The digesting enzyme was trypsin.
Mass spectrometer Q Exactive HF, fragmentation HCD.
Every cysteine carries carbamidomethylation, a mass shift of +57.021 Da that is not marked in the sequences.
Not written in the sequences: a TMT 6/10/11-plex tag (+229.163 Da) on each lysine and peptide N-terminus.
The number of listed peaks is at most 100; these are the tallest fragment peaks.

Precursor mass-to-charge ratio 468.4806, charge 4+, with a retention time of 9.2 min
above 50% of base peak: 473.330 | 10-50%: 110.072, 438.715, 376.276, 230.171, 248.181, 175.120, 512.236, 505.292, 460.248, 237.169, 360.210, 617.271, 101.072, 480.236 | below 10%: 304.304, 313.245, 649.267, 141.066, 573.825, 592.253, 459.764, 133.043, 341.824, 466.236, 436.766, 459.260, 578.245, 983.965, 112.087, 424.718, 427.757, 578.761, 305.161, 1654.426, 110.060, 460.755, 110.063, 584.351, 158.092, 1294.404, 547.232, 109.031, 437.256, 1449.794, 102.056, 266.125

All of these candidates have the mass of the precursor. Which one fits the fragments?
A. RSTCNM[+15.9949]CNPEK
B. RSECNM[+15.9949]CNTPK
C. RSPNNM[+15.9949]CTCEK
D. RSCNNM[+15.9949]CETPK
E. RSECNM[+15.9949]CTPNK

RSECNM[+15.9949]CNTPK, labeled B. Matched b and y ions by option: 4 for A, 7 for B, 1 for C, 4 for D and 4 for E.

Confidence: very strong
Annotated peaks: 102.056 imm E, 112.087 imm R-NH3, 133.043 imm C(cam), 230.171 tag ion, 237.169 y2++, 376.276 y1, 438.715 b5++, 473.330 y2, 512.236 b6++, 592.253 b7++, 649.267 b8++